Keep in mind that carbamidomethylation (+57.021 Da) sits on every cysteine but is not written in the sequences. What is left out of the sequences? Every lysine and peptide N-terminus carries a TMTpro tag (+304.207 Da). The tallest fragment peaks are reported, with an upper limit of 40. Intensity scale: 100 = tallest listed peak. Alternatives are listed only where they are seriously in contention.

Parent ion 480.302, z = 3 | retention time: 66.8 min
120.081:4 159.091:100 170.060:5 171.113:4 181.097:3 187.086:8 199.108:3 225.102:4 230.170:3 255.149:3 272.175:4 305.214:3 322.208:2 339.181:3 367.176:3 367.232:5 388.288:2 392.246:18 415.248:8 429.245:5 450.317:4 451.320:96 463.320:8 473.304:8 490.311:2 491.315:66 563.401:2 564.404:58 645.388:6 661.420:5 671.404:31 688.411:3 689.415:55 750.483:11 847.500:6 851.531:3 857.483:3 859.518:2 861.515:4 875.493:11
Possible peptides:
#1 SVPTWLK (prob. 99%)
PTMs: only the fixed ones; Matched intensity: 87%; From protein: Small ribosomal subunit protein uS15 (Rps13, P62301); Position in protein: 21-27; Species: Mus musculus; Measured neutral mass: 1437.884 Da
Labelled peaks:
Imm-W 159.091
internal PT-28 171.113
internal PT-18 181.097
internal PT 199.108
intact tag 305.214
y3-17^2 367.232
b1 392.246
y1 451.320
a2 463.320
b2-18 473.304
b2 491.315
y2 564.404
a4 661.420
b4-18 671.404
b4 689.415
y3 750.483
a5 847.500
y4 851.531
b5-18 857.483
b5 875.493

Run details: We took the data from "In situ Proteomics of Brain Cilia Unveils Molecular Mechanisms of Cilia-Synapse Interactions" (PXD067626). Taxon: Mus musculus. Recorded for this sample: extract: streptavidin-enriched biotinylated proteins; fraction: fraction 11. Protein cleavage by trypsin. Which fragmentation method? HCD.